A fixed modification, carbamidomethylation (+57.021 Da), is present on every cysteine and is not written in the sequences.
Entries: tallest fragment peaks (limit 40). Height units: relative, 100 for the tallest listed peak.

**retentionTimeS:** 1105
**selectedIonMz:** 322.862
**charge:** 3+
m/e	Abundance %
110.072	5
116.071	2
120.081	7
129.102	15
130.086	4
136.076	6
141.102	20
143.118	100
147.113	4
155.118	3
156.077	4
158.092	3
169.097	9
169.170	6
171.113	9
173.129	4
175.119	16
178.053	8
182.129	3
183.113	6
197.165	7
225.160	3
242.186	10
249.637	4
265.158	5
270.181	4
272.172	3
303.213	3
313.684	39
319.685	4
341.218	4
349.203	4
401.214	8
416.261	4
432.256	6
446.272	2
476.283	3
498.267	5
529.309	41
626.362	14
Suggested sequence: LRAPTSPPK
Reliability: tentative, 55%
Other possibilities: PVLQPAVSR (speculative, 10%)
Different peptides fit this precursor.
Measured neutral mass: 965.564 Da
Peak identities, assuming the first:
313.684  b6^2
129.102  y1-H2O
626.362  b6
171.113  y3^2
130.086  y1-NH3
147.113  y1
341.218  y3

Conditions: The sample under study is from Macrostomum lignano. The sample: strain: DV1; material: adhesive footprints. Protease for the digest: trypsin. Instrument: Q Exactive, HCD.